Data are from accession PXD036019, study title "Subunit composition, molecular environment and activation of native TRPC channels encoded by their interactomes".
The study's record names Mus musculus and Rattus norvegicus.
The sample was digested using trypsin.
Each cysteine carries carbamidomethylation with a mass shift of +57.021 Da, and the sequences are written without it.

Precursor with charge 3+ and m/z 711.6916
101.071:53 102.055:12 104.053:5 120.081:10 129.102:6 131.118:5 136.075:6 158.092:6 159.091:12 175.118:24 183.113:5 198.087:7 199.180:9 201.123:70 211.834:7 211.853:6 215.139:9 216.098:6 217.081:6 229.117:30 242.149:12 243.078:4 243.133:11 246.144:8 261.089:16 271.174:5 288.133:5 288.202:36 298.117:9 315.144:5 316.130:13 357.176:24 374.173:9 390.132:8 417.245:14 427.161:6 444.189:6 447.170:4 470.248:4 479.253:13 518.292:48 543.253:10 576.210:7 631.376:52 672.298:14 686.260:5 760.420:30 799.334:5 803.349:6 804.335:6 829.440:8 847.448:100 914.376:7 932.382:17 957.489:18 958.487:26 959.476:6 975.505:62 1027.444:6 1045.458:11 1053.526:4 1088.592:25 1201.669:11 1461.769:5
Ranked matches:
1. DLQWEMELLQSELTELR (99%)
Chemical formula: C93H149N23O32S | Mass error: +3.3 ppm | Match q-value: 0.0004 | Order taken from the database: D1-L2, M6-E7
What each peak is:
Q immonium: 101.071
E immonium: 102.055
M immonium: 104.053
y(1)-NH3: 158.092
W immonium: 159.091
y(1): 175.118
internal-QS-H2O: 198.087
a(2): 201.123
internal-LT: 215.139
internal-QS: 216.098
internal-SE: 217.081
b(2): 229.117
internal-LQ: 242.149
internal-EM-H2O: 243.078
internal-EL: 243.133
internal-EM: 261.089
y(2)-NH3: 271.174
internal-WE-CO: 288.133
y(2): 288.202
internal-WE-H2O: 298.117
internal-QW: 315.144
internal-WE: 316.130
b(3): 357.176
internal-MEL: 374.173
internal-EME: 390.132
y(3): 417.245
internal-QWE: 444.189
internal-WEM: 447.170
y(8)-H2O 2+: 479.253
y(4): 518.292
b(4): 543.253
internal-WEME: 576.210
y(5): 631.376
b(5): 672.298
y(6): 760.420
y(7)-H2O: 829.440
y(7): 847.448
b(7)-H2O: 914.376
b(7): 932.382
y(8)-H2O: 957.489
y(8)-NH3: 958.487
y(8)-NH3 isotope: 959.476
y(8): 975.505
b(8)-H2O: 1027.444
b(8): 1045.458
y(9): 1088.592
y(10): 1201.669
y(12): 1461.769